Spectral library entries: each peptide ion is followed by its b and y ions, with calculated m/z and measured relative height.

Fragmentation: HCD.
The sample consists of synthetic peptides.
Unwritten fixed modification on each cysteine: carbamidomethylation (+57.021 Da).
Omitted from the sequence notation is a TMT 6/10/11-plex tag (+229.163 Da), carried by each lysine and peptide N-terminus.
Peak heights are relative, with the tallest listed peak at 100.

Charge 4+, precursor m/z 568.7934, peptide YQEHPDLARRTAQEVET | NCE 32
> 120.066  59 = y1
> 249.108  5 = y2
> 393.234  5 = b1
> 394.200  61 = b4++
> 500.240  10 = b6++
> 521.292  15 = b2
> 541.613  5 = y14+++
> 599.318  5 = b13+++
> 637.347  24 = y11++
> 642.332  78 = b14+++
> 650.335  56 = b3
> 670.351  7 = b9++
> 675.355  41 = b15+++
> 694.860  2 = y12++
> 718.369  100 = b16+++
> 743.386  90 = y13++
> 787.394  10 = b4
> 811.916  5 = y14++
> 999.473  5 = b6

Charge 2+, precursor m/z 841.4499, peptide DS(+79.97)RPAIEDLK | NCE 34
> 345.197  23 = b1
> 376.276  36 = y1
> 489.360  100 = y2
> 507.805  3 = y7++
> 585.856  13 = y8++
> 604.387  13 = y3
> 733.429  8 = y4
> 846.513  6 = y5
> 917.551  4 = y6
> 1014.603  39 = y7
> 1193.540  4 = b8

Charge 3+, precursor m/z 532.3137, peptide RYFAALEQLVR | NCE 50
> 175.119  100 = y1
> 193.639  26 = b1++
> 194.139  4 = y3++
> 274.187  15 = y2
> 275.171  4 = b2++
> 348.705  8 = b3++
> 384.224  12 = b4++
> 386.271  11 = b1
> 387.271  13 = y3
> 419.742  30 = b5++
> 476.284  35 = b6++
> 515.330  25 = y4
> 540.806  23 = b7++
> 549.335  8 = b2
> 604.835  4 = b8++
> 605.335  7 = y10++
> 644.373  20 = y5
> 696.403  4 = b3
> 757.457  11 = y6
> 767.440  14 = b4
> 828.494  8 = y7
> 838.477  17 = b5
> 899.531  5 = y8
> 1080.604  4 = b7

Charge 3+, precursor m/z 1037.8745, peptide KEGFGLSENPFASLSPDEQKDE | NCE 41
> 294.218  2 = b1++
> 358.739  8 = b2++
> 387.250  4 = b3++
> 460.784  7 = b4++
> 489.295  32 = b5++
> 545.267  4 = y7++
> 545.837  26 = b6++
> 587.428  15 = b1
> 589.353  33 = b7++
> 620.345  19 = y3
> 653.874  42 = b8++
> 710.895  100 = b9++
> 716.471  12 = b2
> 748.404  16 = y4
> 759.422  12 = b10++
> 773.492  8 = b3
> 832.956  5 = b11++
> 868.475  2 = b12++
> 877.446  18 = y5
> 920.561  8 = b4
> 977.582  13 = b5
> 992.473  5 = y6
> 1089.526  32 = y7
> 1090.666  5 = b6
> 1176.558  16 = y8
> 1177.698  5 = b7
> 1289.642  5 = y9
> 1306.741  5 = b8
> 1376.674  7 = y10
> 1420.784  11 = b9
> 1447.711  2 = y11

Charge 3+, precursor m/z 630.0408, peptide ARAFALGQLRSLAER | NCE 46
> 175.119  100 = y1
> 229.158  11 = b2++
> 264.676  3 = b3++
> 301.207  11 = b1
> 304.162  5 = y2
> 338.211  5 = b4++
> 373.729  7 = b5++
> 375.199  8 = y3
> 430.271  5 = b6++
> 457.308  6 = b2
> 458.782  8 = b7++
> 488.283  8 = y4
> 522.811  22 = b8++
> 528.346  2 = b3
> 571.836  2 = y10++
> 575.315  26 = y5
> 579.353  9 = b9++
> 657.404  5 = b10++
> 675.414  6 = b4
> 680.888  4 = y12++
> 700.920  2 = b11++
> 716.407  3 = y13++
> 746.451  5 = b5
> 857.502  5 = b14++
> 916.557  6 = b7
> 1044.615  4 = b8

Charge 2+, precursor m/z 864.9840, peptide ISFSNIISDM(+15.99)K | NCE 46
> 343.254  81 = b1
> 376.276  31 = y1
> 430.286  70 = b2
> 523.311  4 = y2
> 577.355  31 = b3
> 664.387  44 = b4
> 778.430  100 = b5
> 891.514  26 = b6
> 1004.598  7 = b7
> 1091.630  3 = b8
> 1206.657  4 = b9

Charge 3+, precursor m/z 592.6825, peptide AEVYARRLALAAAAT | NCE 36
> 120.066  33 = y1
> 191.103  19 = y2
> 301.207  3 = b1
> 430.250  14 = b2
> 460.264  2 = b6++
> 517.298  5 = y6
> 529.318  100 = b3
> 538.314  6 = b7++
> 542.833  1 = y11++
> 594.856  1 = b8++
> 630.375  3 = b9++
> 673.899  10 = y13++
> 686.917  5 = b10++
> 692.382  2 = b4
> 701.419  4 = y8
> 722.435  12 = b11++
> 738.420  1 = y14++
> 757.954  25 = b12++
> 793.472  21 = b13++
> 828.991  6 = b14++
> 857.520  1 = y9

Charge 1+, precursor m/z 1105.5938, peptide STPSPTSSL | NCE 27
> 317.202  18 = b1
> 418.250  100 = b2
> 504.266  32 = y5
> 515.303  2 = b3
> 591.298  4 = y6
> 602.335  91 = b4
> 688.351  79 = y7
> 699.387  1 = b5
> 789.399  28 = y8
> 800.435  27 = b6
> 887.467  31 = b7
> 974.499  40 = b8

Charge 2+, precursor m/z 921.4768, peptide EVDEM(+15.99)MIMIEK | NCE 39
> 359.213  100 = b1
> 376.276  77 = y1
> 458.281  25 = b2
> 505.318  47 = y2
> 573.308  87 = b3
> 618.402  35 = y3
> 702.351  44 = b4
> 749.443  45 = y4
> 849.386  11 = b5
> 862.527  17 = y5
> 980.427  9 = b6
> 993.567  13 = y6
> 1093.511  6 = b7
> 1224.551  3 = b8

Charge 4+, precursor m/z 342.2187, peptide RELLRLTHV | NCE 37
> 118.086  54 = y1
> 193.639  36 = b1++
> 255.145  19 = y2
> 258.161  54 = b2++
> 299.866  100 = b5+++
> 314.703  35 = b3++
> 337.561  9 = b6+++
> 356.193  4 = y3
> 369.735  5 = y6++
> 371.245  59 = b4++
> 386.271  6 = b1
> 426.277  5 = y7++
> 449.295  29 = b5++
> 505.837  11 = b6++
> 515.314  5 = b2
> 556.361  11 = b7++
> 628.398  6 = b3
> 741.482  10 = b4